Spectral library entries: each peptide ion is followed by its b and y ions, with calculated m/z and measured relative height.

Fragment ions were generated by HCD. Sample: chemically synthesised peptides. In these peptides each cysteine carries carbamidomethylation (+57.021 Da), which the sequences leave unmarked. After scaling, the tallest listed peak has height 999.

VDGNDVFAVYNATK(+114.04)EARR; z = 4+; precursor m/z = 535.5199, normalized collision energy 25
215.103	50	b2
386.167	40	b4
408.214	60	y9^3
437.746	40	y6^2
441.237	40	y10^3
464.916	20	y11^3
473.265	80	y7^2
501.194	320	b5
513.939	100	y12^3
530.286	340	y8^2
600.262	180	b6
611.818	999	y9^2
661.352	719	y10^2
696.871	909	y11^2
747.331	60	b7
770.405	929	y12^2
818.368	100	b8
819.939	50	y13^2
877.453	40	y14^2
917.436	20	b9

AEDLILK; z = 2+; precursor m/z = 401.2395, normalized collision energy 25
147.113	100	y1
201.087	330	b2
260.197	250	y2
316.114	90	b3
373.281	100	y3
429.198	50	b4
486.365	120	y4
542.282	20	b5
601.392	999	y5
730.435	360	y6

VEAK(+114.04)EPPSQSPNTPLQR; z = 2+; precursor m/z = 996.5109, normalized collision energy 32
175.119	100	y1
229.118	60	b2
300.155	30	b3
513.314	100	y4
542.293	60	b4
612.820	50	y11^2
661.347	529	y12^2
671.336	90	b5
825.458	150	y7
912.490	90	y8
1127.580	50	y10
1224.633	130	y11
1321.686	999	y12
1450.729	110	y13

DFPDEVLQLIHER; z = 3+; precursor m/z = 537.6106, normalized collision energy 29
175.119	40	y1
221.114	20	y3^2
263.103	90	b2
277.656	20	y4^2
304.162	50	y2
334.198	10	y5^2
398.227	20	y6^2
441.220	220	y3
454.769	60	y7^2
504.303	40	y8^2
554.305	170	y4
568.825	110	y9^2
626.338	230	y10^2
667.389	160	y5
674.865	999	y11^2
795.447	200	y6
908.531	180	y7
1007.600	50	y8
1136.642	30	y9
1251.669	30	y10

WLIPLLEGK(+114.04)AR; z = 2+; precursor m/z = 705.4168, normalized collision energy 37
175.119	30	y1
246.156	10	y2
300.171	390	b2
413.255	20	b3
499.293	70	y8^2
545.315	120	y4
555.835	10	y9^2
674.358	130	y5
787.442	210	y6
900.526	100	y7
997.579	999	y8
1110.663	110	y9
1223.747	20	y10

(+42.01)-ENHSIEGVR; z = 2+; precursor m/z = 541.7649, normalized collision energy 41
175.119	440	y1
274.187	30	y2
286.103	20	b2
331.209	480	y3
399.217	120	y7^2
423.162	110	b3
456.238	30	y8^2
460.251	270	y4
510.194	80	b4
573.336	400	y5
660.367	999	y6
752.321	10	b6
797.426	140	y7
809.342	20	b7
911.469	40	y8

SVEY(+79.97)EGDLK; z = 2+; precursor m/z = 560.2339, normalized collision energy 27
147.113	60	y1
187.108	659	b2
260.197	260	y2
316.150	90	b3
375.224	20	y3
432.245	90	y4
467.184	160	y7^2
516.718	110	y8^2
559.180	40	b4
561.288	160	y5
688.223	10	b5
804.318	310	y6
860.271	20	b7
933.360	999	y7

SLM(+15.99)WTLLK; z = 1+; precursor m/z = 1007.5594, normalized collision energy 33
147.113	210	y1
201.123	160	b2
260.197	300	y2
348.159	839	b3
373.281	559	y3
474.329	999	y4
534.238	260	b4
635.286	549	b5
660.408	659	y5
748.370	260	b6
807.443	170	y6
861.454	110	b7

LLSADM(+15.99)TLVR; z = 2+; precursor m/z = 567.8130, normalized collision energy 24
175.119	90	y1
227.175	400	b2
274.187	30	y2
314.207	70	b3
375.694	20	y6^2
411.213	10	y7^2
454.729	200	y8^2
488.319	30	y4
500.271	20	b5
511.271	120	y9^2
635.354	40	y5
750.381	120	y6
821.419	130	y7
908.451	999	y8
1021.535	50	y9